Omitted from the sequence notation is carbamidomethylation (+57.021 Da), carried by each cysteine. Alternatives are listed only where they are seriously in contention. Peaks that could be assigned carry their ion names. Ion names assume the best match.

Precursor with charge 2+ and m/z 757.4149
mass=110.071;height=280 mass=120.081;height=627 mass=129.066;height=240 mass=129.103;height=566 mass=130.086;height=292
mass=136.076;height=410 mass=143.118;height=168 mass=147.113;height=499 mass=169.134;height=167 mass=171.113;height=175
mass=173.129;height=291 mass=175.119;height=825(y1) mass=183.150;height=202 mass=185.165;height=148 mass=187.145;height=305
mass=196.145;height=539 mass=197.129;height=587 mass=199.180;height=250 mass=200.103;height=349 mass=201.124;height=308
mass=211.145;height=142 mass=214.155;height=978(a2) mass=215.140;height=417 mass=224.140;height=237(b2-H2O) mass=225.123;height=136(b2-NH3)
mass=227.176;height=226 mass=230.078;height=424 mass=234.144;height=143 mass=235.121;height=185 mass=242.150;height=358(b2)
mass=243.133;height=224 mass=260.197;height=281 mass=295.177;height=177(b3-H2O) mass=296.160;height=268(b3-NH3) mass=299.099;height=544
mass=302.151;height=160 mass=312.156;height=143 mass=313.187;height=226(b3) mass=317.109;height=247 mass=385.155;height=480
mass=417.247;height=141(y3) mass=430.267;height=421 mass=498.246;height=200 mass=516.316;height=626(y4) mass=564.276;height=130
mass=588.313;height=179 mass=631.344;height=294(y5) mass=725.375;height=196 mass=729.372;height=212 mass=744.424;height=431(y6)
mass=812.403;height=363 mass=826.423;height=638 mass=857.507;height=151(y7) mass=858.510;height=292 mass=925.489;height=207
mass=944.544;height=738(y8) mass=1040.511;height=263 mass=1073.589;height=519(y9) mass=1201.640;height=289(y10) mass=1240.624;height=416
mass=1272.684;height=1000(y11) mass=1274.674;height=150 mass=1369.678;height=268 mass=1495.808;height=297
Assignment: QIAQESLLDVLER
Probability: 99%
Mods: none
Monoisotopic mass: 1512.8148 Da
Mass error: +0.3 ppm
Intensity explained: 34%
Observed mass: 1512.815 Da

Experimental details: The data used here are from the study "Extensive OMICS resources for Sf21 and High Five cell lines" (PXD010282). The study's record names Spodoptera frugiperda and Trichoplusia ni. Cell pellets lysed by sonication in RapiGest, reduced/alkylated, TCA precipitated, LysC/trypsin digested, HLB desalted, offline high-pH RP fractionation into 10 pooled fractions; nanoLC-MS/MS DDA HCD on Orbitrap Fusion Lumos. Sample details: strain: Sf21; material: cells; extract: tryptic peptides, high pH reversed-phase prefractionated; method: MaxQuant Andromeda peak list, HCD FTMS. Peptides were produced with trypsin as the protease. Fragment m/z values are singly charged equivalents where a charge could be assigned, and as recorded otherwise.